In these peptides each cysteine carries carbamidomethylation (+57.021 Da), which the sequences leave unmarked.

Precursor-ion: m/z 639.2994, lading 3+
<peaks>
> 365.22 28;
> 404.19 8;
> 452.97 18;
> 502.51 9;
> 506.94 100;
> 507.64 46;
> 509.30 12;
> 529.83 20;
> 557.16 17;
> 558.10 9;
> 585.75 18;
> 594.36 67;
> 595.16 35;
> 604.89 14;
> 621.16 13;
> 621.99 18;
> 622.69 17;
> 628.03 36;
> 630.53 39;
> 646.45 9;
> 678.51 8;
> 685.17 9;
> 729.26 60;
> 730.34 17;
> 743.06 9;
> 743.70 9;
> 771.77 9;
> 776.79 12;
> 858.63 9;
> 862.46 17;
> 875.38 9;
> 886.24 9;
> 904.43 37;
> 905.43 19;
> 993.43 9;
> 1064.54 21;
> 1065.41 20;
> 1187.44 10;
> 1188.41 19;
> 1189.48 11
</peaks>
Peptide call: EHPEFYTPGEPSLEQR
Confidence: 0.90
Modified residues: none
Formula: C85H122N22O29
Calculated mass: 1914.8748 Da
Matched intensity: 51%
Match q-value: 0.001
Observed mass: 1914.876 Da
Order taken from the database: E1-P3, E4-Y6, P8-G9, P11-L13, E14-R16
Labelled peaks:
  365.22 y6²⁺
  452.97 b7²⁺
  506.94 y9²⁺
  529.83 b9²⁺
  557.16 y10²⁺
  594.36 b10²⁺
  729.26 y6
  730.34 y6 M+1
  743.06 b13²⁺
  776.79 y13²⁺
  858.63 y7
  862.46 b15-H2O²⁺
  904.43 b7
  905.43 b7 M+1
  1187.44 b10

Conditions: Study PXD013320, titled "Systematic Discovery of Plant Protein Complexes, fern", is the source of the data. Sampled organism(s): Ceratopteris richardii. Recorded for this sample: run type: fraction series; material: frond extract; extract: native extract, size exclusion chromatography. Proteolysis was carried out with trypsin. The peptides were measured on Orbitrap Fusion. Fragments were measured at unit resolution, so match them within 0.5 m/z.